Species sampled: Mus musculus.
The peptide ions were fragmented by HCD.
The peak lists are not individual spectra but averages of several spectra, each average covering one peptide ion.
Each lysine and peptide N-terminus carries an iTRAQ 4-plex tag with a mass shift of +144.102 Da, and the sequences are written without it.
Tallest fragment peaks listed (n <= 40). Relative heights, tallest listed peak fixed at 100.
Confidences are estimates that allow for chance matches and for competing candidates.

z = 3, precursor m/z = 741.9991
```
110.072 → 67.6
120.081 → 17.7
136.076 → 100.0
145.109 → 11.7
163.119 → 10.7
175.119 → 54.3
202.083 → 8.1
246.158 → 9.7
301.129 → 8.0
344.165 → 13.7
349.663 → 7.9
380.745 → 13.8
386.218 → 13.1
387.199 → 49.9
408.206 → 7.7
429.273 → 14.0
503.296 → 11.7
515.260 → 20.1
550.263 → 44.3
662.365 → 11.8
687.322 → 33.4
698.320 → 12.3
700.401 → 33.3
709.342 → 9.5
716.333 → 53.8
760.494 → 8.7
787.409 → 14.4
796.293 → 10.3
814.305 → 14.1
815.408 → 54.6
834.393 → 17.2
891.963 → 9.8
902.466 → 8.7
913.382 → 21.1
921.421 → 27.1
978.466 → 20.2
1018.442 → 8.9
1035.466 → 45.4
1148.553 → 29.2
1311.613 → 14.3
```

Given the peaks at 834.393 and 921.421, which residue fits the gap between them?
Observed 87.028, residue mass 87.032, matched to serine (S).

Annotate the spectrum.
y1 +R 175.119, y3 +PD 387.199, y4 +Y 550.263, y5 +H 687.322, y5^2 344.165, y6 +F 834.393, y7 +S 921.421, y8 +N 1035.466, y9 +L 1148.553, y10 +Y 1311.613, b1 +T 246.158, b6 814.305, b7 +V 913.382, y8-17 1018.442, b3-98 386.218, b4-98 515.260, b6-98 716.333, b6-18 796.293, b7-98 815.408, b8-98 978.466, prec-98^3 709.342, int SN 202.083, int HY 301.129, imm(H) 110.072, imm(F) 120.081, imm(Y) 136.076, intact tag 145.109

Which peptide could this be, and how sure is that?
TAS[Phospho]ESNVYLNSFHYPDR, probability 0.90

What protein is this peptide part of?
Pleckstrin homology-like domain family B member 2 (Phldb2, Q8K1N2), residues 974 to 990.

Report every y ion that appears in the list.
y1, y3, y4, y5, y6, y7, y8, y9 and y10.

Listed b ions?
b1, b6 and b7.

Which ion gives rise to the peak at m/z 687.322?
The ion observed at m/z 687.322 is y5. It represents the last 5 residues (HYPDR), charge 1+.